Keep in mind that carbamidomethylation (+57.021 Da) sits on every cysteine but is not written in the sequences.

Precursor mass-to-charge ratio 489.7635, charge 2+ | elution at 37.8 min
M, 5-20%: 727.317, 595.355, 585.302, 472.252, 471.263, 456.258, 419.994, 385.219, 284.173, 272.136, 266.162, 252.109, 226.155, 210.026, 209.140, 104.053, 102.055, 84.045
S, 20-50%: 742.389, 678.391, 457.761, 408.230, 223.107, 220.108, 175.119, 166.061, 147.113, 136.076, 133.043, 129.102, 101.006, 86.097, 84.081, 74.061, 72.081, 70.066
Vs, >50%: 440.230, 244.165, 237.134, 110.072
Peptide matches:
#1 VHM[Oxidation]LTHPK: secure
Formula: C43H71N13O11S; Calculated monoisotopic mass: 977.5117 Da; Share of listed intensity explained: 63%; Neutral mass: 977.512 Da
Ions assigned: 70.066 Imm-P | 72.081 Imm-V | 74.061 Imm-T | 84.081 Imm-K-17 | 86.097 Imm-L/I | 104.053 Imm-M | 110.072 Imm-H | 129.102 y1-18 | 147.113 y1 | 209.140 a2 | 226.155 y2-18 | 237.134 b2 | 244.165 y2 | 408.230 y7-64^2+ | 440.230 y7^2+ | 457.761 p-64^2+ | 595.355 y5 | 678.391 y6-64 | 742.389 y6

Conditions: Protein digestion was performed with trypsin. Tandem mass spectra were obtained on Q Exactive.